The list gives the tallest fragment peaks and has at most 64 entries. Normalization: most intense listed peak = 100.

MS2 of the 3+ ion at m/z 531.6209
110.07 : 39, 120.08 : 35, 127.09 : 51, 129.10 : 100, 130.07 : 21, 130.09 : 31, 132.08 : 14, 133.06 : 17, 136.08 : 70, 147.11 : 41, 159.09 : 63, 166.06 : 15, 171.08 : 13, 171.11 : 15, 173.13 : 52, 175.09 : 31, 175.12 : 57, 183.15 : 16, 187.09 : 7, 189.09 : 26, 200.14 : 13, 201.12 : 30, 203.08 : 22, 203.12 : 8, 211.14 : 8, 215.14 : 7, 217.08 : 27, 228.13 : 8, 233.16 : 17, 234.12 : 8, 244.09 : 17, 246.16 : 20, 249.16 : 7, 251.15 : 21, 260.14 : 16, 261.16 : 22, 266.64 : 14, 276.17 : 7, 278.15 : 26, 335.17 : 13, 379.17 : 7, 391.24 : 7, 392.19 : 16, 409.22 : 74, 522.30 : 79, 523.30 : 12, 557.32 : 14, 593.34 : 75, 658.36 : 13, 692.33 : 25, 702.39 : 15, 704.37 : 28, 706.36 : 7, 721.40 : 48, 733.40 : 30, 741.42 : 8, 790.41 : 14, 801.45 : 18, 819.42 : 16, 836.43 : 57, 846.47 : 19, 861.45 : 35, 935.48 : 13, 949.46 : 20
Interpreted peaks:
- y(1), 175.12
- y(2), 246.16
- y(3), 409.22
- y(4), 522.30
- y(5), 593.34
- y(6), 721.40
- y(7), 836.43
- y(8), 935.48
- b(2), 260.14
- b(5), 557.32
- b(6), 658.36
- y(3)-NH3, 392.19
- y(6)-NH3, 704.37
- imm Y, 136.08
Peptide: MKSPLTVDQALYAR 99%
Modifications: none
Monoisotopic mass: 1591.8392 Da
Bonds covered: 10 of 13
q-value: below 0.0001
Source protein: Uncharacterized protein (DPMN_013757, A0A9D4S3Y4)

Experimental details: The sample was obtained from Dreissena polymorpha. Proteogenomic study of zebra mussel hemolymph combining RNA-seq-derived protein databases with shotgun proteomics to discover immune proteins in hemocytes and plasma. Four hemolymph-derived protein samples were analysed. The digest was prepared with trypsin. Spectra from Q Exactive.